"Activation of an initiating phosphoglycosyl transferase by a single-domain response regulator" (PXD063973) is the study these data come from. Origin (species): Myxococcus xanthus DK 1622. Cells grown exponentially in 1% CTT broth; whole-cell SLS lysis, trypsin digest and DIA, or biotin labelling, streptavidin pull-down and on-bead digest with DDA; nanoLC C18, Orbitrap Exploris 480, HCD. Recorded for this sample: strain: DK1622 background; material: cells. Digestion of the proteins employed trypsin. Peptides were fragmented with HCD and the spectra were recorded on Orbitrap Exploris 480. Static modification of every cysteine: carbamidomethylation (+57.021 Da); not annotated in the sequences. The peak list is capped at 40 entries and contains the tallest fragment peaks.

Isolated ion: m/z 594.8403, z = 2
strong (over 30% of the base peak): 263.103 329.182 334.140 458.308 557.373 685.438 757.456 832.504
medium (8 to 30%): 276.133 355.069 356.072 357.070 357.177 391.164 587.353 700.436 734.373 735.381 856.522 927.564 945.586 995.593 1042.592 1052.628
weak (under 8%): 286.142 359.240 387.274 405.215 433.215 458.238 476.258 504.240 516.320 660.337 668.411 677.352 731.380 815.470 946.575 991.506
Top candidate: AGDIFQVVLAR
Confidence: 0.99
Calculated monoisotopic mass: 1187.6663 Da | Precursor mass error: -0.2 ppm | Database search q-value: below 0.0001 | Protein: Anthranilate synthase, component I (MXAN_6072, Q1CZG6) | Position in protein: 242-252 | Organism: Myxococcus xanthus | Measured neutral mass: 1187.666 Da | Order not fixed by the main ion series: A1-D3, L9-R11
Labelled peaks:
mz,ion
359.240,y3 +LAR
458.308,y4 +V
557.373,y5 +V
685.438,y6 +Q
832.504,y7 +F
945.586,y8 +I
357.177,b4
504.240,b5 +F
731.380,b7 +QV
668.411,y6-NH3
815.470,y7-NH3
1042.592,y9-H2O
329.182,a4
286.142,internal GDI
Probable co-eluting peptide: FDAVGLAELVR, 2+, precursor 595.33. Ions: b2 263.103, b3 334.140, y3 387.274, y5 587.353, y6 700.436, y7 757.456, y8 856.522, y9 927.564